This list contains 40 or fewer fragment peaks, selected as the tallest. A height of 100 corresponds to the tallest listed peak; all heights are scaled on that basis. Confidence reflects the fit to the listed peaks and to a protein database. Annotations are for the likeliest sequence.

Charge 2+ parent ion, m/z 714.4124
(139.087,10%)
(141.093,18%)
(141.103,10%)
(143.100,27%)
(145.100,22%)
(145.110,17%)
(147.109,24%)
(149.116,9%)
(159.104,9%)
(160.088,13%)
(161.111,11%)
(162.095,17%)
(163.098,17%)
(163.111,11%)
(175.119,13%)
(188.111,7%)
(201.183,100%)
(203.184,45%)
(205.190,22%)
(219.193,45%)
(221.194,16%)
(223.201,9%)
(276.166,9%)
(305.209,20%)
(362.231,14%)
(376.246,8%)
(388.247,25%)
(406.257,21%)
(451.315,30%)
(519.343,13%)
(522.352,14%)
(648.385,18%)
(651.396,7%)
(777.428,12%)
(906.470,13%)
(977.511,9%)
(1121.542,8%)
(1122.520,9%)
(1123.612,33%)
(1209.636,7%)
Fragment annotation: 451.315 -> y1+; 522.352 -> y2+; 651.396 -> y3+; 406.257 -> b1+; 519.343 -> b2+; 648.385 -> b3+; 777.428 -> b4+; 906.470 -> b5+; 977.511 -> b6+; 305.209 -> whole tag
Proposed peptide: (itraq8)-TLEEEAK(itraq8)
Probability correct: 0.99
Modified residues: an iTRAQ 8-plex tag on the N-terminus and an iTRAQ 8-plex tag on K7
Chemical formula: C48[13C]14H106N14[15N]2O21
Precursor error: -1.8 ppm
Share of listed intensity explained: 21%
Order not fixed by the main ion series: none

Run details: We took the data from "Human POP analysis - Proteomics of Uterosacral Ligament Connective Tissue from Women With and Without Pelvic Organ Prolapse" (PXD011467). Source organism: Homo sapiens. Recorded for this sample: material: uterosacral ligament connective tissue. The digestion used trypsin. The instrument in this experiment was Q Exactive.